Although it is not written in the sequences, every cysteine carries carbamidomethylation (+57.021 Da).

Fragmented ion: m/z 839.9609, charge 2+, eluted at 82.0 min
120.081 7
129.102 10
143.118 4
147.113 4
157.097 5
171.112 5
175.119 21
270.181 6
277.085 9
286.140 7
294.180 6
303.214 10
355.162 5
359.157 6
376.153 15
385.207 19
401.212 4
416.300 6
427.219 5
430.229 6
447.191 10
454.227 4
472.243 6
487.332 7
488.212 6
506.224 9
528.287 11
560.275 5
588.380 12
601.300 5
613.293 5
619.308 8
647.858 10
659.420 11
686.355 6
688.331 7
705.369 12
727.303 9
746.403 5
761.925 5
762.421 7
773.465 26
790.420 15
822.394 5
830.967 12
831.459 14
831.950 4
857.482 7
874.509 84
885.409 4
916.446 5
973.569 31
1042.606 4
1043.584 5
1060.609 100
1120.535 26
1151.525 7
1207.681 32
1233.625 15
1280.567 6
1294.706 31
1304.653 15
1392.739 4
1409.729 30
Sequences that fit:
* VGIDSFSVTNATALKR | 0.99
Monoisotopic mass: 1677.9050 Da | Error: +1.3 ppm | Explained intensity: 73% | Bond coverage: 15 of 15 | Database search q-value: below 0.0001 | Order not shown by the fragments: none
What each peak is:
120.081,immonium F
129.102,a2
143.118,GI-CO internal
157.097,b2
171.112,GI internal
175.119,y1
270.181,b3
286.140,GID internal
303.214,y2
385.207,b4
416.300,y3
454.227,b5-H2O
472.243,b5
487.332,y4
588.380,y5
601.300,b6-H2O
619.308,b6
647.858,y12 2+
659.420,y6
688.331,b7-H2O
705.369,y13 2+
761.925,y14 2+
762.421,y14 2+ isotope
773.465,y7
790.420,y15 2+
830.967,precursor-H2O 2+
831.459,precursor-NH3 2+
857.482,y8-NH3
874.509,y8
973.569,y9
1042.606,y10-H2O
1043.584,y10-NH3
1060.609,y10
1207.681,y11
1294.706,y12
1409.729,y13

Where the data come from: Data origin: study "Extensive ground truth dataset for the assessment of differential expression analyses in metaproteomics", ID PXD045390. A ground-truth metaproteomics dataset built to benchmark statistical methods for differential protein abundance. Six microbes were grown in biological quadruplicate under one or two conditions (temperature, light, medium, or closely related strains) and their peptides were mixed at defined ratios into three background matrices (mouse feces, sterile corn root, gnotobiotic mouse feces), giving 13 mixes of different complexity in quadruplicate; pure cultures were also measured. Enzyme: trypsin. Instrument: Orbitrap Exploris 480; fragmentation: HCD.